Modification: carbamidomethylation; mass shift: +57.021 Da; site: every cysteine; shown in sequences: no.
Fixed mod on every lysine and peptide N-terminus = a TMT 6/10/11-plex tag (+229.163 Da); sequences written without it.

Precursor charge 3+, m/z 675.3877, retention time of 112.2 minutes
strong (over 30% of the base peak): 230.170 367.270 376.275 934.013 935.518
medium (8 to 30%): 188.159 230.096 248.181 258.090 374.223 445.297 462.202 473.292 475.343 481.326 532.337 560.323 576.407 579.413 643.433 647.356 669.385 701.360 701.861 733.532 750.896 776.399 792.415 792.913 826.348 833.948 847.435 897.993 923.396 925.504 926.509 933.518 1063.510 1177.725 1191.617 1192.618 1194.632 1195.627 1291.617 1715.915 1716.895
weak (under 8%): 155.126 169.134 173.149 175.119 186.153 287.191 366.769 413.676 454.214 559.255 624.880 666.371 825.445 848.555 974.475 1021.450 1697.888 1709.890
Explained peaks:
y_1: 376.275
y_2: 733.532
y_2(2+): 367.270
y_3: 848.555
y_4(2+): 481.326
y_6: 1177.725
y_7(2+): 624.880
b_1: 287.191
b_2: 374.223
b_3: 473.292
b_4: 560.323
b_5: 647.356
b_6: 776.399
b_7: 847.435
b_9: 1063.510
b_11: 1291.617
a_3: 445.297
precursor-H2O(3+): 669.385
cleaved tag: 230.170
First choice: GSVSSEASELDKK
Match confidence: 0.99
Other contenders: none found
PTMs: only the fixed ones | Precursor error: +0.3 ppm | Intensity explained: 41% | Backbone bonds with an ion: 11 of 12 | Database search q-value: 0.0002 | Protein match: E3 ubiquitin-protein ligase DTX3L (DTX3L, Q8TDB6) | Position in protein: 544-556 | Protein's organism: Homo sapiens | Precursor neutral mass: 2023.141 Da | Residues whose order the peaks leave open: S8-E9

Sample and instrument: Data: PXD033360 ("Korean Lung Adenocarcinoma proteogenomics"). The sample was obtained from Homo sapiens. Sample details: material: lung tissue; clinical group: never-smoker lung adenocarcinoma without EGFR or ALK alteration; extract: tryptic peptides, high-pH reversed-phase fraction, global proteome; fraction: 9. Protein cleavage by trypsin. Peptides were fragmented with HCD and the spectra were recorded on Q Exactive.